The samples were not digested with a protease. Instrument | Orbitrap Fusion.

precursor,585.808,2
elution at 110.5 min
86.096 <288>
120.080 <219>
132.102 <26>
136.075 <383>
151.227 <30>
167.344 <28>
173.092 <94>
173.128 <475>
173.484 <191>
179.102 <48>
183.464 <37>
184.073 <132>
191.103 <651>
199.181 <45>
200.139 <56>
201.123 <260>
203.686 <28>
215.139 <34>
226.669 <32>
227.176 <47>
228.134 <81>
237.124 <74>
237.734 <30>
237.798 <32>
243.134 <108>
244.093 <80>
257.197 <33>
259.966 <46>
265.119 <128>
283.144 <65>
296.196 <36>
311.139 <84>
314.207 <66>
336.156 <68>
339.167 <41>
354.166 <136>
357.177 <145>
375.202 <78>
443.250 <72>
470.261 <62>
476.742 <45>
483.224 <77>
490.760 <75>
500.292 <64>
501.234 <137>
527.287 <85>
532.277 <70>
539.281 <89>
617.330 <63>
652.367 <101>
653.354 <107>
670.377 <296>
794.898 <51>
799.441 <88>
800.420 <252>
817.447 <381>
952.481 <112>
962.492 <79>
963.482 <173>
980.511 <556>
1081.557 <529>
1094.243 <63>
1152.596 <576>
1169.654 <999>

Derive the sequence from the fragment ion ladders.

The precursor at m/z 585.808, charge 2+, has a neutral mass of 1169.601 Da.

The y ions, taken from the C-terminus, build up from water plus a proton (19.018):
y2 191.103: +172.085 = a gap that may be A + T (this step gives no order)
y3 354.166: +163.063 = Y
y4 501.234: +147.068 = F
Spacing between the final y ion and MH+: 669.37 = a gap (residues unknown)

b ladder as read from the N-terminus, with a proton (1.007) as the base:
b2 201.123: +200.116 = a gap that may be L/I + S, or T + V (this step gives no order)
b3 314.207: +113.084 = L/I
b4 443.250: +129.043 = E
b6 670.377: +227.127 = a gap that may be A + R, or L/I + N, or Q + V (this step gives no order)
b7 817.447: +147.070 = F
b8 980.511: +163.064 = Y
b9 1081.557: +101.046 = T
(MH+ - H2O) less the final b ion: 71.04 = A

From these steps alone: {200.116}LE{227.127}FYTA. Any L could be I.

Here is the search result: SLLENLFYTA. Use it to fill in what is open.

200.116 = SL (calculated 200.116)
227.127 = NL (calculated 227.127)
Peptide mass: 1169.597 Da (calculated).

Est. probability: 0.99
Labelled peaks:
- y2+, 191.103
- b8+, 980.511
- b9+, 1081.557
- a2+, 173.128
- Imm-Y, 136.075
- b7+, 817.447
- b6+, 670.377
- Imm-L/I, 86.096
- b2+, 201.123
- b7-NH3+, 800.420
- Imm-F, 120.080
- b8-NH3+, 963.482
- int LEN, 357.177
- y4+, 501.234
- y3+, 354.166
- int YT, 265.119
- y8-H2O+, 952.481
- int LE, 243.134
- b6-NH3+, 653.354
- b6-H2O+, 652.367
- y2-H2O+, 173.092
- b5-H2O+, 539.281
- b7-H2O+, 799.441
- int FY, 311.139
- int NL, 228.134
- int EN, 244.093
- b8-H2O+, 962.492
- int NLF, 375.202
- y4-H2O+, 483.224
- int YT-CO, 237.124
- b4+, 443.250
- y3-H2O+, 336.156
- b3+, 314.207
- int FY-CO, 283.144
- int LLEN, 470.261
- int NL-CO, 200.139
- int LL, 227.176
- int LL-CO, 199.181
- int LEN-H2O, 339.167
- b3-H2O+, 296.196
- int LE-CO, 215.139